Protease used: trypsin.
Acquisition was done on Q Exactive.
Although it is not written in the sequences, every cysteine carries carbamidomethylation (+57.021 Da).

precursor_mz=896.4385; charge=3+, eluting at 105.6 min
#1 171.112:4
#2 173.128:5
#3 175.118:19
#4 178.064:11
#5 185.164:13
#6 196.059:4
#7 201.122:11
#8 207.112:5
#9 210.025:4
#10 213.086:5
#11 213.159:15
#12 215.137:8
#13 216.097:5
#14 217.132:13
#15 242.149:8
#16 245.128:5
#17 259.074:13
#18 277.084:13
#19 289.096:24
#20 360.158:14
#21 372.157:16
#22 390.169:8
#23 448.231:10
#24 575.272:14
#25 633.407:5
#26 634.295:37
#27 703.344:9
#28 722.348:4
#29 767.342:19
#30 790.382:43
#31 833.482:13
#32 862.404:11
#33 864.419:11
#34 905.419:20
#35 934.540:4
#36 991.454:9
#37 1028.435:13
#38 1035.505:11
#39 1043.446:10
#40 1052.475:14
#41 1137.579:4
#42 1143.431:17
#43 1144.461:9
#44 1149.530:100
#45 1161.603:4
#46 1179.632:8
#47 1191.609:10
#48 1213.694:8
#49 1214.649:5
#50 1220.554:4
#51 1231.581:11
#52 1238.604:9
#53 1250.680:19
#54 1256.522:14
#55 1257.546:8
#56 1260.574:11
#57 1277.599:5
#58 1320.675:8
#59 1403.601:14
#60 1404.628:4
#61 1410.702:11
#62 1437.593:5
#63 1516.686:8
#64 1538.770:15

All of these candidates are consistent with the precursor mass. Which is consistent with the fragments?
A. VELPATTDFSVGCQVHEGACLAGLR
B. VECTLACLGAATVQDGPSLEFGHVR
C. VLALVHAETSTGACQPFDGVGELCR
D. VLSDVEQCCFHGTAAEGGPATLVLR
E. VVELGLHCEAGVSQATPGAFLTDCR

The answer is VLALVHAETSTGACQPFDGVGELCR, option C. How many b and y ions match? 1 for A, 1 for B, 17 for C, 3 for D and 2 for E.

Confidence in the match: 99%
Marked peaks: 175.118: y1, 448.231: y3, 634.295: y5, 790.382: y7, 905.419: y8, 1052.475: y9, 1149.530: y10, 575.272: y10(2+), 1277.599: y11, 213.159: b2, 633.407: b6, 833.482: b8, 934.540: b9, 1179.632: b12, 1250.680: b13, 1410.702: b14, 1538.770: b15, 1260.574: y11-17, 1161.603: b12-18, 185.164: a2, 217.132: internal-PF-28, 245.128: internal-PF, 289.096: internal-CQ